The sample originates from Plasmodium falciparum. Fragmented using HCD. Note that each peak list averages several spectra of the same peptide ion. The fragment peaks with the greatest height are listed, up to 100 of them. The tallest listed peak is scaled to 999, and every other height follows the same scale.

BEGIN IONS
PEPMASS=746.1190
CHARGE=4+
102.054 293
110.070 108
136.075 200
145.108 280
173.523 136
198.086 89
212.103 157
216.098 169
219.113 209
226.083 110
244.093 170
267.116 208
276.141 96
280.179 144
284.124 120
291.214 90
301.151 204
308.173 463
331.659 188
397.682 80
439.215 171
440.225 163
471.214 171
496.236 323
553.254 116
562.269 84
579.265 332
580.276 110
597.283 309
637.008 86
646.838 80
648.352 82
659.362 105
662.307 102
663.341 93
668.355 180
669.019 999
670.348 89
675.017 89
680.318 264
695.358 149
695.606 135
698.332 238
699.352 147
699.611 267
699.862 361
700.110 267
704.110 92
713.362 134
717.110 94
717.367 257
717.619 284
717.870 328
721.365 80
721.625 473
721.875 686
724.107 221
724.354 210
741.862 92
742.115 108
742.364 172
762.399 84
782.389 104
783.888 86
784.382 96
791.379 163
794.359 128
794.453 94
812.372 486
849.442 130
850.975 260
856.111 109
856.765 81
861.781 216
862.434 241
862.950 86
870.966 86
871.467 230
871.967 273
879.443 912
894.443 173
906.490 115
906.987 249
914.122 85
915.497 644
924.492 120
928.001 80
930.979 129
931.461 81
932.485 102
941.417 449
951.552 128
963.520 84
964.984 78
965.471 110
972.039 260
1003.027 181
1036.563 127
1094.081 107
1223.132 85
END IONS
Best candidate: [iTRAQ4plex]-YMGTTNEIENLRPK[iTRAQ4plex]S[Phospho]PPRNNPNA, confident, 99%
Molecular formula: C118[13C]6H202N37[15N]2O42PS; Calculated mass: 2980.4470 Da; Matched intensity: 49%; Order not shown by the fragments: I8-R12, P13-S15, P17-N20, P21-A23
Explained peaks:
m/z 102.054: imm. E
m/z 136.075: imm. Y
m/z 145.108: tag ion
m/z 198.086: internal TN-H2O
m/z 212.103: internal NP
m/z 216.098: internal TN
m/z 226.083: internal NE-H2O
m/z 244.093: internal NE
m/z 280.179: a1
m/z 284.124: y3-NH3
m/z 301.151: y3
m/z 308.173: b1
m/z 439.215: b2
m/z 440.225: y8^2+
m/z 496.236: b3
m/z 597.283: b4
m/z 659.362: y11-H3PO4^2+
m/z 680.318: b5-H2O
m/z 698.332: b5
m/z 699.352: y11-H2O^2+
m/z 721.625: parent-H3PO4^4+
m/z 721.875: parent-H3PO4^4+ M+1
m/z 741.862: parent-NH3^4+
m/z 742.115: parent-NH3^4+ M+1
m/z 742.364: parent-NH3^4+ M+2
m/z 782.389: y7
m/z 783.888: b12^2+
m/z 784.382: a6
m/z 794.359: b6-H2O
m/z 812.372: b6
m/z 850.975: y14-H3PO4^2+
m/z 879.443: y8
m/z 894.443: b20^3+
m/z 915.497: y15-H3PO4^2+
m/z 941.417: b7
m/z 972.039: y16-H3PO4^2+
m/z 1003.027: b15-H3PO4^2+
m/z 1036.563: y17-H3PO4^2+
m/z 1223.132: y21-H3PO4^2+